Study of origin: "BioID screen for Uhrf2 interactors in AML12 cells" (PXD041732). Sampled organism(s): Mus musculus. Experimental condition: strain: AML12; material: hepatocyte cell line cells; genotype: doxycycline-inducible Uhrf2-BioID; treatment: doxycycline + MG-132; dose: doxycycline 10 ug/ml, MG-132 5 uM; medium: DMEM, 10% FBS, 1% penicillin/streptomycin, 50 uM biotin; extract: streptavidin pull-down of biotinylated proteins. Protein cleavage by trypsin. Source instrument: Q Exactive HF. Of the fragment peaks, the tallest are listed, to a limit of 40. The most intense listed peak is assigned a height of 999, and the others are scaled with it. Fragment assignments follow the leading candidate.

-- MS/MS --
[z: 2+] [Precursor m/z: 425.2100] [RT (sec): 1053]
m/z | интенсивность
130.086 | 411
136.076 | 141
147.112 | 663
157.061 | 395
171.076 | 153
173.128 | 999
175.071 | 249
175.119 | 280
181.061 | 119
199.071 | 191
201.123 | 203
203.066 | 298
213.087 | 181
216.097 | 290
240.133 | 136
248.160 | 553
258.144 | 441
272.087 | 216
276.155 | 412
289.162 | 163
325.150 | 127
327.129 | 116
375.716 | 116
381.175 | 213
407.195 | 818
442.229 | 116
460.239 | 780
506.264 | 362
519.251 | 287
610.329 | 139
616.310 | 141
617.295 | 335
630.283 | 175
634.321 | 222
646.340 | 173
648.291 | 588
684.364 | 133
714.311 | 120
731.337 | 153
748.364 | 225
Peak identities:
y1 +K	147.112
y2 +E	276.155
y3 +M	407.195
y4 +V	506.264
y5 +Q	634.321
y6 +N	748.364
b2 +TN	216.097
y1-NH3	130.086
y2-H2O	258.144
y5-H2O	616.310
y5-NH3	617.295
y6-NH3	731.337
b2-NH3	199.071
b3-NH3	327.129
Putative IDs:
- TNQVMEK	confident
Molecular formula: C34H60N10O13S
Theoretical neutral mass: 848.4062 Da
Matched intensity: 40%
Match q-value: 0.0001
Order taken from the database: none